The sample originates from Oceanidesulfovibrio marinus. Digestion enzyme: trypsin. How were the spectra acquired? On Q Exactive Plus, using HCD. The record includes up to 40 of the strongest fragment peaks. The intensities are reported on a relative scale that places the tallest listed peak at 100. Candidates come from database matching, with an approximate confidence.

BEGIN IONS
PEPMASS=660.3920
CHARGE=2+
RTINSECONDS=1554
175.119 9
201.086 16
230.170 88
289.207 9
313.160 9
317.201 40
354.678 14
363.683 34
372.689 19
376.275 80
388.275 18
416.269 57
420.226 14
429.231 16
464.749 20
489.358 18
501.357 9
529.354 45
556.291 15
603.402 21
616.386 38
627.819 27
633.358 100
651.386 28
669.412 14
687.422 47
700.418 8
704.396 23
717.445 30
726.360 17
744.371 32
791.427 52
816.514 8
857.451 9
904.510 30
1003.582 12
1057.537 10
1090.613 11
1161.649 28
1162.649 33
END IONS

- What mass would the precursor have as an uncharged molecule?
  Computed: 1318.769 Da. Method: (m/z − 1.00728) × 2.

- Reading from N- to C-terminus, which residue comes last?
  Residue: lysine (K).

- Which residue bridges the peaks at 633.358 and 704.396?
  The peaks are 71.038 apart, matching alanine (A) with residue mass 71.037.

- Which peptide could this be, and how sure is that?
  {"(tmt)-SVISAPC(cam)K(tmt)": "almost certain, 99%"}

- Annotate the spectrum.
  376.275,y1
633.358,y3
704.396,y4
791.427,y5
904.510,y6
1003.582,y7
317.201,b1
416.269,b2
529.354,b3
616.386,b4
687.422,b5
669.412,b5-H2O
289.207,a1
388.275,a2
501.357,a3
651.386,p-H2O++
230.170,tag ion